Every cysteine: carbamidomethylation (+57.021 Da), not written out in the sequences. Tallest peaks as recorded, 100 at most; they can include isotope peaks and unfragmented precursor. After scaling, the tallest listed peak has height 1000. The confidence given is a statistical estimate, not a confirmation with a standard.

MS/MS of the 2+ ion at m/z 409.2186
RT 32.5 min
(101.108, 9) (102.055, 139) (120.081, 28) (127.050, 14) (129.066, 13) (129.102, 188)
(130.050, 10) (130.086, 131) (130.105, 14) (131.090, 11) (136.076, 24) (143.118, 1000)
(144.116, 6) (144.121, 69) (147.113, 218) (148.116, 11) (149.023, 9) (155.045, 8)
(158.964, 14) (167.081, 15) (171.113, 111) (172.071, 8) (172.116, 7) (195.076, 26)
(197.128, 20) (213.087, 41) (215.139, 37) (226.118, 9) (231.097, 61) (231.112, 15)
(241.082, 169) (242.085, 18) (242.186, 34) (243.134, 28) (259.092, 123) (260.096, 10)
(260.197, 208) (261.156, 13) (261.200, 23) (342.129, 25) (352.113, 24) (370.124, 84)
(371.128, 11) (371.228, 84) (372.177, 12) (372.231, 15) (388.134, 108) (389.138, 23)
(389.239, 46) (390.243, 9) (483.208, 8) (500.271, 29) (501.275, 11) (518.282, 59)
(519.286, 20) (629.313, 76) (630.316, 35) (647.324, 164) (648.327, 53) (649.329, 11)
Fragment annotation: 147.113: y1, 260.197: y2, 389.239: y3, 518.282: y4, 647.324: y5, 171.113: b2, 129.102: y1-H2O, 130.086: y1-NH3, 242.186: y2-H2O, 371.228: y3-H2O, 500.271: y4-H2O, 629.313: y5-H2O, 143.118: a2, 215.139: int LE-CO, 231.097: int EE-CO, 241.082: int EE-H2O, 243.134: int LE, 259.092: int EE, 370.124: int EEE-H2O, 372.177: int LEE, 388.134: int EEE, 101.108: Imm-K, 102.055: Imm-E, 130.105: y1-H2O iso1, 131.090: y1-NH3 iso1, 144.121: a2 iso1, 148.116: y1 iso1, 172.116: b2 iso1, 242.085: int EE-H2O iso1, 260.096: int EE iso1, 261.200: y2 iso1, 371.128: int EEE-H2O iso1, 372.231: y3-H2O iso1, 389.138: int EEE iso1, 390.243: y3 iso1, 501.275: y4-H2O iso1, 519.286: y4 iso1, 630.316: y5-H2O iso1, 648.327: y5 iso1, 649.329: y5 iso2
Proposed sequence: GLEEELK
Confidence: confident, 98%
Modified residues: none
Error: -0.3 ppm
Explained intensity: 91%
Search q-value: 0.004
Stretches of unproven order: G1-L2

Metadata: The sample was prepared from Mus musculus. Conditions of this sample: strain: CD1; material: plasma; extract: heparin-bound fraction; health: normal pancreas. Proteins were cut into peptides with trypsin. Acquisition was done on Q Exactive.